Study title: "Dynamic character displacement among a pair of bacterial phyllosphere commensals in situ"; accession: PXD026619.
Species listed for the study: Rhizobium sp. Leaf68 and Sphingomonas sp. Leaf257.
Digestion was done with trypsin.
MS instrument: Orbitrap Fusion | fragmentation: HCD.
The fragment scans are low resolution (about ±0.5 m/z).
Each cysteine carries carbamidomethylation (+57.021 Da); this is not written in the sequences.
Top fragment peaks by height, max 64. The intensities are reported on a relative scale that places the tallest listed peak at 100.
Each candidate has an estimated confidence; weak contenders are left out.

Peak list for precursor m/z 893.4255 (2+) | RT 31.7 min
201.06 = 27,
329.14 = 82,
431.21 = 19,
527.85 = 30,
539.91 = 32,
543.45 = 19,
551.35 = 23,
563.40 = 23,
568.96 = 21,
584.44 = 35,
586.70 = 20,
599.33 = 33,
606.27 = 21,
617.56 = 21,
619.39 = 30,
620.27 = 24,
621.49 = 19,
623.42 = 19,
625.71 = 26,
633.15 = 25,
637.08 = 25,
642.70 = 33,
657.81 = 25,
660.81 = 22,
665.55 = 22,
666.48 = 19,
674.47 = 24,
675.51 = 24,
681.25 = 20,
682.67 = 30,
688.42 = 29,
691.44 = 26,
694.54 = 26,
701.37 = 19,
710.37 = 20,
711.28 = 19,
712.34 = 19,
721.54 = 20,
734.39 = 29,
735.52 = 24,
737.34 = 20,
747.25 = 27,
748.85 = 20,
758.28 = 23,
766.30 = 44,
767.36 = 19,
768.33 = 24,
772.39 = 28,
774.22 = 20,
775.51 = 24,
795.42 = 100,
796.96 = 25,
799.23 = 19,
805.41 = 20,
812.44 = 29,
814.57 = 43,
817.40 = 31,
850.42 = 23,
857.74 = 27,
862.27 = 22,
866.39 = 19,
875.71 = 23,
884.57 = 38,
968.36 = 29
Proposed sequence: SAHGDSHLGHVFPDGPR
Estimated confidence: 0.85
Next best: -
Mods: none
Elemental formula: C77H112N26O24
Monoisotopic mass: 1784.8343 Da
Mass error: +1.2 ppm
Share of listed intensity explained: 14%
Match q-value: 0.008
Source protein: Peptide methionine sulfoxide reductase MsrB (msrB, A0ABU5LR71)
Order taken from the database: S1-A2, H3-L8, H10-V11, F12-D14, G15-R17
Peak labels: y3 = 329.14, y6 = 688.42, b8 = 805.41, y15 2+ = 814.57, b9 = 862.27, parent-H2O 2+ = 884.57